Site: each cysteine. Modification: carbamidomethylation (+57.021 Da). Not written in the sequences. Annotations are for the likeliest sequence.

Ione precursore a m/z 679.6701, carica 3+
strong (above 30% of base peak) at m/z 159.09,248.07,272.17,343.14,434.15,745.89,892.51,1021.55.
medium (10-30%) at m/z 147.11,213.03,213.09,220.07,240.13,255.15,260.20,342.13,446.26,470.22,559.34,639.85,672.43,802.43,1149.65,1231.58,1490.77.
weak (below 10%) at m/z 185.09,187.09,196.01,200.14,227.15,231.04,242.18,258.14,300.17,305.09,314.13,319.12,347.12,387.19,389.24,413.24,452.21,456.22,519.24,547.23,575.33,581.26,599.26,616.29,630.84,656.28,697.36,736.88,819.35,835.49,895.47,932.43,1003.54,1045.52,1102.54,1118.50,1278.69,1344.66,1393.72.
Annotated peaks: 147.11: y1, 159.09: imm. W, 185.09: int. PD-28, 213.09: int. PD, 220.07: a2, 240.13: int. EK-18, 242.18: y2-18, 248.07: b2, 258.14: int. EK, 260.20: y2, 272.17: int. WI-28, 300.17: int. WI, 319.12: int. CW-28, 342.13: int. PDE, 347.12: int. CW, 387.19: int. EKE, 389.24: y3, 413.24: int. LLGE, 434.15: b3, 446.26: y4, 470.22: int. PDEK, 519.24: a4, 547.23: b4, 559.34: y5, 575.33: y10^2, 599.26: int. PDEKE, 630.84: y11-18^2, 639.85: y11^2, 656.28: int. PDEKEG, 672.43: y6, 697.36: y12^2, 736.88: y13-18^2, 745.89: y13^2, 802.43: y14^2, 835.49: y7, 892.51: y8, 895.47: y15^2, 1003.54: y9-18, 1021.55: y9, 1149.65: y10, 1278.69: y11, 1393.72: y12, 1490.77: y13
Hits: {"SCWIPDEKEGYLLGEIK": "99%"}
PTMs: only the fixed ones; Elemental formula: C92H141N21O29S; Calculated monoisotopic mass: 2035.9925 Da; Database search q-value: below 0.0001; Observed mass: 2035.988 Da; Order taken from the database: S1-C2

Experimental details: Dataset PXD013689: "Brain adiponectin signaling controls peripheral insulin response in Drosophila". This one is from Drosophila melanogaster. Sample details: material: whole larvae lysate; extract: anti-Myc immunoprecipitation. The peptides result from digestion with trypsin. The peptides were measured on Q Exactive.